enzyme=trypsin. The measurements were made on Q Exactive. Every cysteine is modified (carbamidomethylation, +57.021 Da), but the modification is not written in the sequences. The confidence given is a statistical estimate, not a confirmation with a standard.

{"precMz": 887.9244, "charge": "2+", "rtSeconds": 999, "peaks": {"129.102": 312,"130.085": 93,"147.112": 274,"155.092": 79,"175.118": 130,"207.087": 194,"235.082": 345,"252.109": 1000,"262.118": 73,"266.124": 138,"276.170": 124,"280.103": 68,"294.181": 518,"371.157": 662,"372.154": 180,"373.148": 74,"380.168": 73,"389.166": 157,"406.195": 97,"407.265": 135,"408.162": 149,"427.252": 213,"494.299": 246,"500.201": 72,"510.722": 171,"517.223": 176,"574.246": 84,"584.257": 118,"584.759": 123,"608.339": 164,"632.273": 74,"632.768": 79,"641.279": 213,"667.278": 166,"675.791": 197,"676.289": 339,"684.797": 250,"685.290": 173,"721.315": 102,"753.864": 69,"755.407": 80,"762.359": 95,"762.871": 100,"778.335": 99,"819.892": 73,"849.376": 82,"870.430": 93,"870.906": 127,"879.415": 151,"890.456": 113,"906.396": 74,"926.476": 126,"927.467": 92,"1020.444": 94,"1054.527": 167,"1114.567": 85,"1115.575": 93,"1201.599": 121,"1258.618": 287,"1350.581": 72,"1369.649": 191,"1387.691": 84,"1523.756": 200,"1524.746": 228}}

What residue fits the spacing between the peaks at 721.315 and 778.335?
The residue matching the gap of 57.020 is glycine (G), residue mass 57.021.

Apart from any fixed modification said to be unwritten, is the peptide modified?
No modifications to list.

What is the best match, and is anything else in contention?
HNHQGFGAGNFNSLFK [99%]

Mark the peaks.
b2 = 252.11 | b3-H2O = 371.16 | y2 = 294.18 | b2-NH3 = 235.08 | y1-H2O = 129.10 | y12 = 1258.62 | y1 = 147.11 | b13²⁺ = 684.80 | y4 = 494.30 | b12²⁺ = 641.28 | b13-H2O²⁺ = 675.79 | y13-NH3 = 1369.65 | b4 = 517.22 | b10²⁺ = 510.72 | y10 = 1054.53 | y5 = 608.34 | b3 = 389.17 | precursor-NH3²⁺ = 879.42 | int HQ = 266.12 | y3 = 407.27 | y8 = 926.48 | y2-H2O = 276.17 | b11²⁺ isotope = 584.76 | y11 = 1201.60 | b11²⁺ = 584.26 | b6 = 721.32 | b7 = 778.34 | b10 = 1020.44 | y1-NH3 = 130.09 | b5 = 574.25 | b8 = 849.38 | y6 = 755.41 | b12-NH3²⁺ = 632.77 | b9 = 906.40 | b12-H2O²⁺ = 632.27 | int NF = 262.12 | int NHQ = 380.17 | b13-H2O = 1350.58 | b4-NH3 = 500.20 | y14-NH3²⁺ = 753.86

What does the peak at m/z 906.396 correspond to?
m/z 906.396 represents b9, namely the first 9 residues (HNHQGFGAG), charge 1+.

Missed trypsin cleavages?
Zero.

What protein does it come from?
4-hydroxyphenylpyruvate dioxygenase (Hpd, P49429), residues 354 to 369.

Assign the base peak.
The ion at m/z 252.109 is b2, corresponding to the first 2 residues (HN), charge 1+.